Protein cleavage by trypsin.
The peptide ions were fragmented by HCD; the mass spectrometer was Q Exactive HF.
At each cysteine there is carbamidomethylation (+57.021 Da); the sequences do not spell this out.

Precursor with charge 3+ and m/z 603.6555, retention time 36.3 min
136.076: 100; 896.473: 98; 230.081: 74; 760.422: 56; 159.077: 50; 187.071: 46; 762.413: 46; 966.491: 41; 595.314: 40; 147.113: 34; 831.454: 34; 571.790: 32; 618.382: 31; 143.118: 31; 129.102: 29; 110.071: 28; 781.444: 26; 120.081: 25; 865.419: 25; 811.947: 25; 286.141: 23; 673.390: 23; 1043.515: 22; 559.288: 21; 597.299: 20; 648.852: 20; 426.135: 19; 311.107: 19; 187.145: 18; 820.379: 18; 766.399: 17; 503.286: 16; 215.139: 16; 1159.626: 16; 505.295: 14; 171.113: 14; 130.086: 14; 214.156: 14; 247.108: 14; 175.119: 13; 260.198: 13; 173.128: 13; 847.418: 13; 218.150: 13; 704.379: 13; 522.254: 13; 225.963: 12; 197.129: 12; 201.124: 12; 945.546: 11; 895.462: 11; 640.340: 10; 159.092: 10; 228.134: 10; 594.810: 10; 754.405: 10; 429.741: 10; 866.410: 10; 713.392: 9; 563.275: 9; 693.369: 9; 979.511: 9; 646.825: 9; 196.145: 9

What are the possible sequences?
{"DAVVQHSQLASAVENLK": "99%"}

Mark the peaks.
y1	147.113
y2	260.198
y4	503.286
y6	673.390
y7	760.422
y8	831.454
y11	1159.626
y12²⁺	648.852
y14²⁺	762.413
y15²⁺	811.947
b2	187.071
b3	286.141
b8	865.419
y1-H2O	129.102
y1-NH3	130.086
y12-NH3²⁺	640.340
b8-H2O	847.418
a2	159.077
imm(H)	110.071